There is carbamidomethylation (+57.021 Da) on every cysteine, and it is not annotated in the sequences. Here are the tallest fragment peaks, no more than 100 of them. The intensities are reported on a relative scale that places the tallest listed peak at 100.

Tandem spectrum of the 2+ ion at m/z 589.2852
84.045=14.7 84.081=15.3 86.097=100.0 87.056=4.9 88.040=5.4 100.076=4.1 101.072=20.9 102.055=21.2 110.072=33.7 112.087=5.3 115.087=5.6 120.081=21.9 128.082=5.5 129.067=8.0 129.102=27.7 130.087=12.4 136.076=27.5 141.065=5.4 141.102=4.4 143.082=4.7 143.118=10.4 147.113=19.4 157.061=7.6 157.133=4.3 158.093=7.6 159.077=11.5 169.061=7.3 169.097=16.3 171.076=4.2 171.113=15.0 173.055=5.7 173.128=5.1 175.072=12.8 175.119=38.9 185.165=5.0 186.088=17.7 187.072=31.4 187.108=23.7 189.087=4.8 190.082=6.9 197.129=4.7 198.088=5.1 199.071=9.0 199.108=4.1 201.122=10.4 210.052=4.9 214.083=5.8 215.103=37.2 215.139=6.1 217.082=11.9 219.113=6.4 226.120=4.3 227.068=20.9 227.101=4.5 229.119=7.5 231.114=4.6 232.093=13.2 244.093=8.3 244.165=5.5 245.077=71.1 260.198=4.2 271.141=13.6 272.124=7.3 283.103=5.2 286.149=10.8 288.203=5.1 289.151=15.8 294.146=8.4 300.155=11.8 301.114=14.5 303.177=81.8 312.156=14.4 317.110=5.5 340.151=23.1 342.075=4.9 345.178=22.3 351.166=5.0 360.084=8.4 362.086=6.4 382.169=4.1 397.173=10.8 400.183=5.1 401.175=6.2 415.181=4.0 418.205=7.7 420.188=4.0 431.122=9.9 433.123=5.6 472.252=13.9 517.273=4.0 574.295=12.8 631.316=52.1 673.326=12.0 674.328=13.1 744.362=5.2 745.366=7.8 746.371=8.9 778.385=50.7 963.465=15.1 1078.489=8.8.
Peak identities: 303.177: y2, 631.316: y6, 778.385: y7, 175.119: y1, 215.103: b2, 187.108: a2, 120.081: imm F, 101.072: imm Q, 963.465: y9, 84.045: imm Q-17, 301.114: internal DGQ, 574.295: y5, 286.149: y2-17, 1078.489: y10, 418.205: y3, 158.093: y1-17, 272.124: b3, 401.175: y3-17, 88.040: imm D, 112.087: imm R-17, 400.183: b4, 382.169: b4-18, 517.273: y4
Putative peptide: VDGQFGGVDQR (99%)
Calculated monoisotopic mass: 1176.5523 Da; Protein's organism: Caenorhabditis elegans

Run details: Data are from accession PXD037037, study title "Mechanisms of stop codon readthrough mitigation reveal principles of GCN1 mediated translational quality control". The study's record names Caenorhabditis elegans and Homo sapiens. The protease here was trypsin. Spectra were recorded on Q Exactive HF using HCD fragmentation.